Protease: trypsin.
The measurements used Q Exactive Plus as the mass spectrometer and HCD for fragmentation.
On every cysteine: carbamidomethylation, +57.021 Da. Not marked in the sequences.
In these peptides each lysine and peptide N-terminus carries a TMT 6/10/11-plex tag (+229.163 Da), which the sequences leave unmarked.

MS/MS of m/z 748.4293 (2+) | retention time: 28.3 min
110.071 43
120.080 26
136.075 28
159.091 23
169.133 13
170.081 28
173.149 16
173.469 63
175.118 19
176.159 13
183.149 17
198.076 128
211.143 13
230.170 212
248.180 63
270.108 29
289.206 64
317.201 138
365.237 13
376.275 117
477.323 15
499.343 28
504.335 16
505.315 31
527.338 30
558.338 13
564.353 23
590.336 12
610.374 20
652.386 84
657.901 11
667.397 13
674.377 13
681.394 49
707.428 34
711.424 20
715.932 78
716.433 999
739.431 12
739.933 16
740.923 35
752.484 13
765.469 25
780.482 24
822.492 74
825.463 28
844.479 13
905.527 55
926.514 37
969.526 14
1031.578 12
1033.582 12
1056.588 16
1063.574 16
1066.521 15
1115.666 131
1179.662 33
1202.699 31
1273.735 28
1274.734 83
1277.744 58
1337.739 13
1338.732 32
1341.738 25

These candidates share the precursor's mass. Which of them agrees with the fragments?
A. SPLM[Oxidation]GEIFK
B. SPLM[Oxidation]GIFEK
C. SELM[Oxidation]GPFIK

Option B, SPLM[Oxidation]GIFEK.

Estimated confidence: 0.99
Peak annotations:
| m/z | ion |
|---|---|
| 120.08 | immonium F |
| 230.17 | whole tag |
| 289.21 | a1 |
| 317.20 | b1 |
| 376.28 | y1 |
| 499.34 | a3 |
| 505.32 | y2 |
| 527.34 | b3 |
| 558.34 | y8-CH4SO^2 |
| 590.34 | y8^2 |
| 610.37 | b4-CH4SO |
| 652.39 | y3 |
| 667.40 | b5-CH4SO |
| 674.38 | b4 |
| 716.43 | precursor-CH4SO^2 |
| 739.43 | precursor-H2O^2 |
| 739.93 | precursor-H2O^2 13C |
| 765.47 | y4 |
| 780.48 | b6-CH4SO |
| 822.49 | y5 |
| 844.48 | b6 |
| 905.53 | y6-CH4SO |
| 969.53 | y6 |
| 1056.59 | b8-CH4SO |
| 1115.67 | y8-CH4SO |
| 1179.66 | y8 |